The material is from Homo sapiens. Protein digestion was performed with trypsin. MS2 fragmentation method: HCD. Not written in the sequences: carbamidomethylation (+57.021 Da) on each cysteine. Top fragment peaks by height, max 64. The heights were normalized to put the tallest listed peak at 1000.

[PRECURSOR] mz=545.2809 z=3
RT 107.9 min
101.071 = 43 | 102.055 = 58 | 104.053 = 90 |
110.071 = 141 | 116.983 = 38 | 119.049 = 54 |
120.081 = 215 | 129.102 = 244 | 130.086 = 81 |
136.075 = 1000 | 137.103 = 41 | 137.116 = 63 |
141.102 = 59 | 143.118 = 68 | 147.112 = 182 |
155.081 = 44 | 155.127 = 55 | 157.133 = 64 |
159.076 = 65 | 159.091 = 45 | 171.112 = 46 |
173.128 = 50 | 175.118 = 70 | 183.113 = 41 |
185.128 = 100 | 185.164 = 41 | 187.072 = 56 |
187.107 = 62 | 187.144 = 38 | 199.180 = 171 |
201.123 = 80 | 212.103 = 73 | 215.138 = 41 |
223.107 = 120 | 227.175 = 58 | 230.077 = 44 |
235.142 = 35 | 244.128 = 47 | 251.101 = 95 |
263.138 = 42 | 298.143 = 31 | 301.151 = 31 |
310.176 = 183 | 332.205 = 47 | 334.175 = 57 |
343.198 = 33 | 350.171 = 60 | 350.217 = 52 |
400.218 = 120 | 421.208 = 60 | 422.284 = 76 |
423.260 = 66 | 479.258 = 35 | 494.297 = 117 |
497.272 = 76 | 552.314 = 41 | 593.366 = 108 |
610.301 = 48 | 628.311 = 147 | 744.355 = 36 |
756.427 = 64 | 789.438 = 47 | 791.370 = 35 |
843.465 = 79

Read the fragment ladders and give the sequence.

For precursor m/z 545.2809 and charge 3+: neutral mass 1632.821 Da.

For the y series, read from the C-terminus and start from water plus a proton (19.018):
y1 147.112: +128.094 = K
y2 310.176: +163.064 = Y
y3 423.260: +113.084 = L/I
y4 494.297: +71.037 = A
y5 593.366: +99.069 = V
y6 756.427: +163.061 = Y
y7 843.465: +87.038 = S
Step from the last y ion to MH+: 790.36 = an open gap

The b series is read from the N-terminus and starts from a proton (1.007):
b2 244.128: +243.121 = a gap that may be D + K, or G + W, or R + S (this step gives no order)
b3 343.198: +99.070 = V
b4 400.218: +57.020 = G
b5 497.272: +97.054 = P
b6 628.311: +131.039 = M
b7 791.370: +163.059 = Y

Partial sequence: {243.121}VGPMYSYVALYK. L = Leu or Ile.

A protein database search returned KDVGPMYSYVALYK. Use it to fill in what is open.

243.121 = KD (calculated 243.122)
Peptide mass: 1632.822 Da (calculated).

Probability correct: 0.99
Fragment assignments:
104.053 imm. M
129.102 y1-H2O
130.086 y1-NH3
136.075 imm. Y
143.118 internal-VA-CO
147.112 y1
155.081 internal-GP
157.133 internal-AL-CO
171.112 internal-VA
185.128 internal-AL
223.107 internal-YS-CO
235.142 internal-YV-CO
244.128 b2
251.101 internal-YS
263.138 internal-YV
310.176 y2
334.175 internal-YVA
343.198 b3
350.171 internal-SYV
400.218 b4
421.208 internal-SYVA
423.260 y3
479.258 b5-H2O
494.297 y4
497.272 b5
593.366 y5
610.301 b6-H2O
628.311 b6
756.427 y6
791.370 b7
843.465 y7